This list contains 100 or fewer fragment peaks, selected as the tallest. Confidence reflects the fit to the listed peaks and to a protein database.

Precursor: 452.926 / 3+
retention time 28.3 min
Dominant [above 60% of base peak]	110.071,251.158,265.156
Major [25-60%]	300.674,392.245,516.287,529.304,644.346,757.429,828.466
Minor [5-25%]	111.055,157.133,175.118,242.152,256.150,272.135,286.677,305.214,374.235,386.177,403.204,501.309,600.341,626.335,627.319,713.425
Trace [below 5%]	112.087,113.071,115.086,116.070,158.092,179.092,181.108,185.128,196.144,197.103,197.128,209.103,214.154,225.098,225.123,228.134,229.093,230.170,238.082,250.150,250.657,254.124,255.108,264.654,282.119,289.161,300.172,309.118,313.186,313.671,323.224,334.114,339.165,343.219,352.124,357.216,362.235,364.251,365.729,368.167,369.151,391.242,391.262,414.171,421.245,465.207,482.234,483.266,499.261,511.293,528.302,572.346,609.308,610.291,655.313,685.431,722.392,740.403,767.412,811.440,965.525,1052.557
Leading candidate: [TMTpro]-SHALQLNNR (very strong, 99%)
Neutral mass: 1355.756 Da; Order not fixed by the main ion series: none
Peak labels:
ion	m/z
y1+	175.118
y2+	289.161
y3+	403.204
y4+	516.287
y5+	644.346
y6+	757.429
y7+	828.466
y8+	965.525
y8++	483.266
b1+	392.245
b2+	529.304
b2++	265.156
b3+	600.341
b3++	300.674
b4+	713.425
b4++	357.216
b5++	421.245
y1-NH3+	158.092
y2-NH3+	272.135
y3-NH3+	386.177
y4-NH3+	499.261
y5-NH3+	627.319
y6-NH3+	740.403
y7-NH3+	811.440
b2-H2O+	511.293
b2-H2O++	256.150
a1+	364.251
a2+	501.309
a3+	572.346
a4+	685.431
internal AL-CO	157.133
internal HA-CO	181.108
internal AL	185.128
internal HA	209.103
internal LN	228.134
internal NN	229.093
internal ALQ	313.186
imm. H	110.071
imm. R-NH3	112.087
whole tag	305.214

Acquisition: The biological source of the sample is Homo sapiens. Cleavage enzyme: trypsin. The peptide ions were fragmented by HCD; the mass spectrometer was Orbitrap Exploris 480.